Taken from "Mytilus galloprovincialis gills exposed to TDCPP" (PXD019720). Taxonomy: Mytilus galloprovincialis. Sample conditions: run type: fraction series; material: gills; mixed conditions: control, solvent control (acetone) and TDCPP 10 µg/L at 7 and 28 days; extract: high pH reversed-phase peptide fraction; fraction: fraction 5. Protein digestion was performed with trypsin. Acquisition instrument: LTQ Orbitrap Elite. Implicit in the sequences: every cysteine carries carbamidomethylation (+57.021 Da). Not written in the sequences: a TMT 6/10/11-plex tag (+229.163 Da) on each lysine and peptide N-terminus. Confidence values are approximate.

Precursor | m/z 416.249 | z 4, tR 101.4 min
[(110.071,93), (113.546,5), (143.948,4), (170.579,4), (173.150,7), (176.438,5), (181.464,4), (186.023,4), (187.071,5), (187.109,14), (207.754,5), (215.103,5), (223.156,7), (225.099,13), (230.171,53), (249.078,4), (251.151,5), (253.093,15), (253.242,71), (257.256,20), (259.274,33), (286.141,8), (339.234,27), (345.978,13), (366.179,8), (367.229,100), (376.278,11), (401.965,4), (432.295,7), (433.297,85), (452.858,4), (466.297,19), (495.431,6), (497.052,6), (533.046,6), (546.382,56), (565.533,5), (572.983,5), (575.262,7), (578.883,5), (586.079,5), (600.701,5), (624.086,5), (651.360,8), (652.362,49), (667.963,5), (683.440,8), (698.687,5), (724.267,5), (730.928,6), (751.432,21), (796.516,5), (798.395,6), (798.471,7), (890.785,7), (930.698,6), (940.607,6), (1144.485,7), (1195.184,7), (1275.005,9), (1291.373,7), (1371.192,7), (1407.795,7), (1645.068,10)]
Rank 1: HVADVIDHLGK
Certainty: 99%
Chemical formula: C69[13C]8H126N18[15N]2O20 | Monoisotopic mass: 1660.9666 Da | Bonds covered: 9 of 10 | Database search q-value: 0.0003 | Measured neutral mass: 1660.967 Da | Order not shown by the fragments: A3-D4
What each peak is:
[(110.071,93) [imm. H], (113.546,5) [none], (143.948,4) [none], (170.579,4) [none], (173.150,7) [none], (176.438,5) [none], (181.464,4) [none], (186.023,4) [none], (187.071,5) [internal AD], (187.109,14) [internal DV-CO], (207.754,5) [none], (215.103,5) [internal DV], (223.156,7) [internal HL-CO], (225.099,13) [internal DH-CO], (230.171,53) [cleaved tag], (249.078,4) [none], (251.151,5) [internal HL], (253.093,15) [internal DH], (253.242,71) [none], (257.256,20) [none], (259.274,33) [none], (286.141,8) [internal VAD], (339.234,27) [a1+], (345.978,13) [none], (366.179,8) [internal IDH], (367.229,100) [b1+], (376.278,11) [y1+], (401.965,4) [none], (432.295,7) [none], (433.297,85) [y2+], (452.858,4) [none], (466.297,19) [b2+], (495.431,6) [none], (497.052,6) [none], (533.046,6) [none], (546.382,56) [y3+], (565.533,5) [none], (572.983,5) [none], (575.262,7) [none], (578.883,5) [none], (586.079,5) [none], (600.701,5) [none], (624.086,5) [none], (651.360,8) [none], (652.362,49) [b4+], (667.963,5) [none], (683.440,8) [y4+], (698.687,5) [none], (724.267,5) [none], (730.928,6) [none], (751.432,21) [b5+], (796.516,5) [none], (798.395,6) [none], (798.471,7) [y5+], (890.785,7) [none], (930.698,6) [none], (940.607,6) [none], (1144.485,7) [none], (1195.184,7) [none], (1275.005,9) [none], (1291.373,7) [none], (1371.192,7) [none], (1407.795,7) [none], (1645.068,10) [none]]